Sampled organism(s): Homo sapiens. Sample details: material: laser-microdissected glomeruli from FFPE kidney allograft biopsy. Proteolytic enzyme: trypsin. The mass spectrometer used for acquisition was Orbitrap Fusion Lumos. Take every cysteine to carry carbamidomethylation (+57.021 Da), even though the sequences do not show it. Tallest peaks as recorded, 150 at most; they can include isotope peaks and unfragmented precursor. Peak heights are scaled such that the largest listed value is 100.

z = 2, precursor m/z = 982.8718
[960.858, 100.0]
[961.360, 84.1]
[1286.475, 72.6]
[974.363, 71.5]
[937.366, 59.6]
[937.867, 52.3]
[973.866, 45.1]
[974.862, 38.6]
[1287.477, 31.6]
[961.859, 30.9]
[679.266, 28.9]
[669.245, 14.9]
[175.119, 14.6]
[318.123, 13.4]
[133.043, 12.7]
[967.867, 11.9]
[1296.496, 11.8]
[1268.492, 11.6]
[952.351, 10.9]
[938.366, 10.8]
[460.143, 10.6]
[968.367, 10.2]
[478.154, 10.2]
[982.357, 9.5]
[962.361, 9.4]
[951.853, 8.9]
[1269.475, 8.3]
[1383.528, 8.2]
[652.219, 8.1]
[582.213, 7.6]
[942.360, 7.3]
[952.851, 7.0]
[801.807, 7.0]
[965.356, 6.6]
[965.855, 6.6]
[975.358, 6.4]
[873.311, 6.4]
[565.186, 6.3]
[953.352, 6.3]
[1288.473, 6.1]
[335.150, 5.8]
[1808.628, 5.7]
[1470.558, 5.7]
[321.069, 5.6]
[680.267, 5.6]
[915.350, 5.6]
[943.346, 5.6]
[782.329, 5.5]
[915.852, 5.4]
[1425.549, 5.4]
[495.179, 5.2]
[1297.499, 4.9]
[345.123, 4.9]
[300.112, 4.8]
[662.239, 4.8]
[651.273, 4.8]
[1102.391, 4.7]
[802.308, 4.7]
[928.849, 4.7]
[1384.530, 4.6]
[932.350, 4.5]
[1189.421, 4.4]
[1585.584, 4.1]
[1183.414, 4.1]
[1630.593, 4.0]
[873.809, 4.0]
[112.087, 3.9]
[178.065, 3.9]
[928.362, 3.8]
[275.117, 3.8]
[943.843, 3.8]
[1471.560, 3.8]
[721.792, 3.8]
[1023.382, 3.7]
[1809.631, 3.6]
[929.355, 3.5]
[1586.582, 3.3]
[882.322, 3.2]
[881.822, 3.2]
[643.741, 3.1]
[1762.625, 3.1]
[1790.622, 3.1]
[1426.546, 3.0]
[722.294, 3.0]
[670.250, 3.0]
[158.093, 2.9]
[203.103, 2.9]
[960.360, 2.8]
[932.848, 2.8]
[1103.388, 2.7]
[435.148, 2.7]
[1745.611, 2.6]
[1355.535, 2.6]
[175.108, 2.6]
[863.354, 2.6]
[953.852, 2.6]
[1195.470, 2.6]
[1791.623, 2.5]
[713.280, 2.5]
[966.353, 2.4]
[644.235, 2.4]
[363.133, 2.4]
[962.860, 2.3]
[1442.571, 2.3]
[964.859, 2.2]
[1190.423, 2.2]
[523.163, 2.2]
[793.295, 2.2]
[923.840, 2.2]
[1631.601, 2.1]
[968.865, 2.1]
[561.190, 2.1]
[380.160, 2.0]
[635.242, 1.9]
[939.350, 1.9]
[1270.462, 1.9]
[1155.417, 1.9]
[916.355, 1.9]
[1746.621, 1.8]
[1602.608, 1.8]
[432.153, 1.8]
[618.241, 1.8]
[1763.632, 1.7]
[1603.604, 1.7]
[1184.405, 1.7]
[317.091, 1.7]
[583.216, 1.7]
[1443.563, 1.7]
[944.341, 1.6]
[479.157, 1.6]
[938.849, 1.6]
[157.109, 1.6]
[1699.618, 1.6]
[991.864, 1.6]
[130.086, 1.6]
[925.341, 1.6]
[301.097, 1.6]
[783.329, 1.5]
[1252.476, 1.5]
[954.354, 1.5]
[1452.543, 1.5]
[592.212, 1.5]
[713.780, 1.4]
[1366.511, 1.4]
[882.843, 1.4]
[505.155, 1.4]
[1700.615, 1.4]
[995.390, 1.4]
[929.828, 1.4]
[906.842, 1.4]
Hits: {"TTCCRPSCCISSCCR": "very high, 99%"}
PTMs: only the fixed ones
Formula: C70H121N27O27S6
Matched intensity: 53%
Backbone bonds with an ion: 14 of 14
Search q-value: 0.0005
Organism: Homo sapiens
Observed mass: 1963.729 Da
Order not shown by the fragments: none
Fragment annotation: 1286.475 [y10]; 974.363 [prec-NH3^2+]; 973.866 [prec-H2O^2+]; 974.862 [prec-NH3^2+ M+1]; 1287.477 [y10 M+1]; 679.266 [b5]; 669.245 [y5]; 175.119 [y1]; 318.123 [y2-NH3]; 133.043 [immonium C(cam)]; 1296.496 [b10]; 478.154 [y3-NH3]; 1383.528 [b11]; 652.219 [y5-NH3]; 582.213 [y4]; 942.360 [y7]; 801.807 [y12^2+]; 975.358 [prec-NH3^2+ M+2]; 873.311 [y13-NH3^2+]; 565.186 [y4-NH3]; 1288.473 [y10 M+2]; 335.150 [y2]; 1470.558 [b12]; 321.069 [int CC]; 680.267 [b5 M+1]; 782.329 [y6]; 1425.549 [y11-NH3]; 495.179 [y3]; 1297.499 [b10 M+1]; 345.123 [b3-H2O]; 662.239 [b5-NH3]; 651.273 [a5]; 1102.391 [y8]; 802.308 [y12^2+ M+1]; 1384.530 [b11 M+1]; 932.350 [y14^2+]; 1189.421 [y9]; 1585.584 [y12-NH3]; 1183.414 [b9]; 1630.593 [b13]; 873.809 [y13-NH3^2+ M+1]; 112.087 [immonium R-NH3]; 1471.560 [b12 M+1]; 721.792 [y11^2+]; 1023.382 [b8]; 1586.582 [y12-NH3 M+1]; 882.322 [y13^2+ M+1]; 881.822 [y13^2+]; 643.741 [y10^2+]; 1762.625 [y13]; 1790.622 [b14]; 1426.546 [y11-NH3 M+1]; 722.294 [y11^2+ M+1]; 670.250 [y5 M+1]; 158.093 [y1-NH3]; 203.103 [b2]; 932.848 [y14^2+ M+1]; 1103.388 [y8 M+1]; 1745.611 [y13-NH3]; 1355.535 [a11]; 175.108 [a2]; 863.354 [b7]; 1791.623 [b14 M+1]; 713.280 [y11-NH3^2+]; 363.133 [b3]; 1442.571 [y11]; 1190.423 [y9 M+1]; 523.163 [b4]; 793.295 [y12-NH3^2+]; 923.840 [y14-NH3^2+]; 1631.601 [b13 M+1]; 1155.417 [a9]; 1746.621 [y13-NH3 M+1]; 1602.608 [y12]; 618.241 [int PSCCI]; 1763.632 [y13 M+1]; 1603.604 [y12 M+1]; 583.216 [y4 M+1]; 1443.563 [y11 M+1]; 479.157 [y3-NH3 M+1]; 157.109 [y1-H2O]; 925.341 [y7-NH3]; 783.329 [y6 M+1]; 1452.543 [b12-H2O]; 592.212 [b9^2+]; 713.780 [y11-NH3^2+ M+1]; 1366.511 [b11-NH3]; 505.155 [b4-H2O]; 995.390 [a8]